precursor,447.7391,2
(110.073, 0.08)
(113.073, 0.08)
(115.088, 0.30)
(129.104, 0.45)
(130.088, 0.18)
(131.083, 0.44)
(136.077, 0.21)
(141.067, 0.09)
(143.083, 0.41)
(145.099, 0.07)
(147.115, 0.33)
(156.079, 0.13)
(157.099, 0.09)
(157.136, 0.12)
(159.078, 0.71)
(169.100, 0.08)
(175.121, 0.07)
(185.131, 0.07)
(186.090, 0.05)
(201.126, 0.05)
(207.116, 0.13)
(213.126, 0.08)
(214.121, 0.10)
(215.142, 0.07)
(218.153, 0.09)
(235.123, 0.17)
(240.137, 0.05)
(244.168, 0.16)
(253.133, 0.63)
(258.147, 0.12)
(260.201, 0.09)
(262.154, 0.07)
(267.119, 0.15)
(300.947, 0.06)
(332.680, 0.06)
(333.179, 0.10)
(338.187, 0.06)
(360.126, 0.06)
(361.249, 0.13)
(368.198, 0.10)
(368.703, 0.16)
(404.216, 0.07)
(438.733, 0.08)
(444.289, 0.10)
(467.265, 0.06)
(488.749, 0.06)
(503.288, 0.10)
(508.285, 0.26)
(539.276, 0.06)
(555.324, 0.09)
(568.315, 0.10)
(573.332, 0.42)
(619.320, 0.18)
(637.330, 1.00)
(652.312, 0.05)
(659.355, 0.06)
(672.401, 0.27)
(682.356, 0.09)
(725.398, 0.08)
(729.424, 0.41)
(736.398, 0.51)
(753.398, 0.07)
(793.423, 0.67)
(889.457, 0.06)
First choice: TGVEM[+15.9949]TLK (firm)
Calculated mass: 893.4528 Da
Precursor error: +12.1 ppm
Intensity explained: 59%
Identified fragments: 147.115: y1+, 260.201: y2+, 361.249: y3+, 508.285: y4+, 637.330: y5+, 736.398: y6+, 368.703: y6++, 793.423: y7+, 159.078: b2+, 258.147: b3+, 129.104: y1-H2O+, 130.088: y1-NH3+, 444.289: y4-CH4SO+, 573.332: y5-CH4SO+, 619.320: y5-H2O+, 672.401: y6-CH4SO+, 729.424: y7-CH4SO+, 141.067: b2-H2O+, 240.137: b3-H2O+, 131.083: a2+, 438.733: p-H2O++, 157.099: internal GV, 215.142: internal TL

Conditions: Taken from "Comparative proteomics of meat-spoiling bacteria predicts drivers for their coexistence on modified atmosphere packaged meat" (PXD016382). Conditions of this sample: material: bacterial cells; medium: meat simulation medium; time: exponential growth phase. Digestion of the proteins employed trypsin. The spectra come from Q Exactive HF-X, and fragmentation was by HCD.